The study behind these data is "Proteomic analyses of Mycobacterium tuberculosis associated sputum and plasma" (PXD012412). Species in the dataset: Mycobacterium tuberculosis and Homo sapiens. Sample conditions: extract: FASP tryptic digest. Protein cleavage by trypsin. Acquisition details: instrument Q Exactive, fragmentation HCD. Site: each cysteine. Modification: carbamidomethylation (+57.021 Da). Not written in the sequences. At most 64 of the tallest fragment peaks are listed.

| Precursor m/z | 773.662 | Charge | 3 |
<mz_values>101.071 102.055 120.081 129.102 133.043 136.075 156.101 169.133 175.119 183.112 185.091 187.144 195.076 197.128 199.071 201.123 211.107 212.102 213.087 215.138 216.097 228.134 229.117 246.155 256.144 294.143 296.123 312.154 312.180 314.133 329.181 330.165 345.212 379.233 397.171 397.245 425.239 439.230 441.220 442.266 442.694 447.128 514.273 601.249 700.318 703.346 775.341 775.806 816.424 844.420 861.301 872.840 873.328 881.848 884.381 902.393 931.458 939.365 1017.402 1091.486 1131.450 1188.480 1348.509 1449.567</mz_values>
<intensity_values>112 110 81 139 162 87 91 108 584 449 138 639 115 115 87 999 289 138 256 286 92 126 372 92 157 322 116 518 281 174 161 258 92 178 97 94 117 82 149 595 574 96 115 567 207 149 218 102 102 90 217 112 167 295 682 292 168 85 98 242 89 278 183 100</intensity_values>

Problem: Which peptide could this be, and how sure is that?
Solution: EVTINPDTTCGNDW(ox)VCEHR
Chance of being right: 90%
Other possibilities: none

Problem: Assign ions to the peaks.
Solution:
201.123	a2
884.381	y6-H2O
187.144	int(TI-CO)
175.119	y1
442.694	y6-H2O²⁺
601.249	y4
312.154	b3-H2O
229.117	b2
881.848	y14²⁺
902.393	y6
211.107	b2-H2O
215.138	int(TI)
312.180	y2
1188.480	y9
330.165	b3
213.087	int(PD)
700.318	y5
1348.509	y10
314.133	int(PDT)
873.328	y14-NH3²⁺
133.043	C(cam) immonium
329.181	int(TIN)
441.220	y3
185.091	int(PD-CO)
212.102	int(NP)
228.134	int(IN)
425.239	b4-H2O
296.123	int(PDT-H2O)
197.128	int(TI-H2O)
872.840	y14-H2O²⁺
102.055	a1
775.806	y12²⁺
1449.567	y11
447.128	int(CGND)
1131.450	y8

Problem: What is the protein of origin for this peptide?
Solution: Pancreatic alpha-amylase (AMY2A, P04746, Homo sapiens), residues 384 to 402 (other genes whose proteins hold it: 2).

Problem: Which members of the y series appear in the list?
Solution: y1, y2, y3, y4, y5, y6, y8, y9, y10, y11, y12 and y14.